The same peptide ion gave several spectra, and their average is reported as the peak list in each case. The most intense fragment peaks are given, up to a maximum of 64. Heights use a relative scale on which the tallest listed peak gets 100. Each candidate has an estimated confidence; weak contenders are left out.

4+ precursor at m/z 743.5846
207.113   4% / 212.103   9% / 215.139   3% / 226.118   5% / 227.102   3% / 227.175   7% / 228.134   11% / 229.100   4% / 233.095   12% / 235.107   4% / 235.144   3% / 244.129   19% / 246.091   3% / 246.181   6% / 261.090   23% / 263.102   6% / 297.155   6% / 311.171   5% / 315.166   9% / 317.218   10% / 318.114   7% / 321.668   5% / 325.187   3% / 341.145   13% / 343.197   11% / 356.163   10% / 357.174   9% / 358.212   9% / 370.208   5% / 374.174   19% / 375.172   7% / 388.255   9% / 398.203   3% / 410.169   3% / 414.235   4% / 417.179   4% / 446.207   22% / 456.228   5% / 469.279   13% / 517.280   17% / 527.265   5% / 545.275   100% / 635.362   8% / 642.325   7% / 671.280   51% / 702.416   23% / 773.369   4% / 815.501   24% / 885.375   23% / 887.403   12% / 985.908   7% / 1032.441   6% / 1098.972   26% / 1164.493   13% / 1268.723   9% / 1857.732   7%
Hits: {"KDAMVPMGGLLCMKDDSFFDVYTECR": "90%"}
PTMs: none; Formula: C128H199N31O40S5; Protein: Tryptophanase (tnaA, P0A853); Location: 270-295; Taxon: Escherichia coli; Order not fixed by the main ion series: K1-D2, L10-F18, D20-V21, Y22-R26
Fragment annotation: 207.113 (int. SF-CO); 226.118 (b2-H2O); 227.102 (b2-NH3); 227.175 (int. LL); 228.134 (int. GGL); 229.100 (int. PM); 235.107 (int. SF); 244.129 (b2); 246.091 (int. MGG); 263.102 (int. FD); 297.155 (b3-H2O); 315.166 (b3); 318.114 (int. DAM); 321.668 (b6^2); 375.172 (int. MKD); 410.169 (int. FFD); 417.179 (int. DAMV); 446.207 (b4); 456.228 (int. PMGGL); 517.280 (a5); 527.265 (b5-H2O); 545.275 (b5); 642.325 (b6); 671.280 (y5); 773.369 (b7); 885.375 (y7); 887.403 (b9); 1032.441 (y8)

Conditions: The material is from Escherichia coli. Ion dissociation was performed by HCD.